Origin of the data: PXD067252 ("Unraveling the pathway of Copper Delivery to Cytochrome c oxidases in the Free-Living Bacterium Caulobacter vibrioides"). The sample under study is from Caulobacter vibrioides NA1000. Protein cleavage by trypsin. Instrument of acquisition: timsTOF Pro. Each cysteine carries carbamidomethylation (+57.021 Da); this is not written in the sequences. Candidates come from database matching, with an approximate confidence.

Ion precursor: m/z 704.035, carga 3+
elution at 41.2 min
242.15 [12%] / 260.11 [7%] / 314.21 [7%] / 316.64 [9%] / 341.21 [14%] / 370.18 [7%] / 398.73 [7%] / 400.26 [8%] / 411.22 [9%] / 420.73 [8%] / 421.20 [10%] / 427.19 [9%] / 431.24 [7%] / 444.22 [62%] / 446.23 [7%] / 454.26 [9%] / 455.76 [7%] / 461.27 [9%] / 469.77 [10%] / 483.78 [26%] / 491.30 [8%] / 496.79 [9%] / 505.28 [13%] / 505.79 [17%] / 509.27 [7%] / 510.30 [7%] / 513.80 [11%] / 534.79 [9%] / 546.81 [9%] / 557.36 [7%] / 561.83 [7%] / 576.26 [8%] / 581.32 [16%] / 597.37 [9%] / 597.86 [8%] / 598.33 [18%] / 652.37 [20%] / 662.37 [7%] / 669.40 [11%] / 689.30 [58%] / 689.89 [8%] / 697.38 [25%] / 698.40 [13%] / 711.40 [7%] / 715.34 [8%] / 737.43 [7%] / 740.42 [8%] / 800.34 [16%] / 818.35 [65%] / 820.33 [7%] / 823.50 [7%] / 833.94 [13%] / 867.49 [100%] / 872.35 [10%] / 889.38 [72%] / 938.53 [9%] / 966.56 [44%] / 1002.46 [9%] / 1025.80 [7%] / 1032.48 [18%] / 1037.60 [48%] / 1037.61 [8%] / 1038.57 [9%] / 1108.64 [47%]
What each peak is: y4+ = 444.22, y6+ +NM = 689.30, y7+ +E = 818.35, y8+ +A = 889.38, y9+ +L = 1002.46, b5++ = 242.15, b7+ +DV = 697.38, b8++ +V = 398.73, b9+ +A = 867.49, b10+ +V = 966.56, b10++ = 483.78, b11+ +A = 1037.60, b12+ +A = 1108.64, b15++ +LAE = 711.40, b17++ +NM = 833.94, y4-NH3+ = 427.19, y7-H2O+ = 800.34, y8-NH3+ = 872.35, b11-H2O++ = 510.30, internal-PVDV = 411.22, internal-PVDVVA = 581.32
Potential peptides:
  SKAPVDVVAVAALAENMPDGR (99%)
Mods: none | Formula: C90H152N26O30S | Bond coverage: 11 of 20 | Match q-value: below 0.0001 | Neutral mass: 2109.083 Da | Residues the ladder does not order: S1-V5, D6-V7, N16-M17, P18-R21